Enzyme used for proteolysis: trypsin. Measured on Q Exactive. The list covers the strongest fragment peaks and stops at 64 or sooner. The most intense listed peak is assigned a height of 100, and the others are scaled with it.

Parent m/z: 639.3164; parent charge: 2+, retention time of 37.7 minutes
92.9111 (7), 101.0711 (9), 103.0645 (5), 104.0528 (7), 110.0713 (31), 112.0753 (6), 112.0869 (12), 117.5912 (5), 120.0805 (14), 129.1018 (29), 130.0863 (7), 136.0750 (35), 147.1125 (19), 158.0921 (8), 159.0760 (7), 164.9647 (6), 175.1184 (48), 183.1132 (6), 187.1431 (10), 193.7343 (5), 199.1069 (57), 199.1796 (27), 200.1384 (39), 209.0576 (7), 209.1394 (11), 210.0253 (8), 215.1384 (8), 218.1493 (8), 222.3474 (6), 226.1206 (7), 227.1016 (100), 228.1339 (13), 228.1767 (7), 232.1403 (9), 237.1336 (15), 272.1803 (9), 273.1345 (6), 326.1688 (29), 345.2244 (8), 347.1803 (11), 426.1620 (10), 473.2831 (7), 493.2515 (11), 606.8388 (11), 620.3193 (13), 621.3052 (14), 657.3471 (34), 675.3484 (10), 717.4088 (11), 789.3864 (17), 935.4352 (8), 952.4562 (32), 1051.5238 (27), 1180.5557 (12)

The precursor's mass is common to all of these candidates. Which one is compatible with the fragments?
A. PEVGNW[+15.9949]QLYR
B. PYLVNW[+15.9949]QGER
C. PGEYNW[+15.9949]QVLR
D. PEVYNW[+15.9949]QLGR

PEVYNW[+15.9949]QLGR, choice D. Matched b and y ions by option: 6 for A, 4 for B, 3 for C and 11 for D.

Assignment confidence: 0.90
Ions assigned: [(101.0711, "immonium Q"), (112.0869, "immonium R-NH3"), (136.0750, "immonium Y"), (158.0921, "y1-NH3"), (175.1184, "y1"), (199.1069, "a2"), (227.1016, "b2"), (232.1403, "y2"), (326.1688, "b3"), (345.2244, "y3"), (473.2831, "y4"), (675.3484, "y5"), (789.3864, "y6"), (935.4352, "y7-NH3"), (952.4562, "y7"), (1051.5238, "y8"), (1180.5557, "y9")]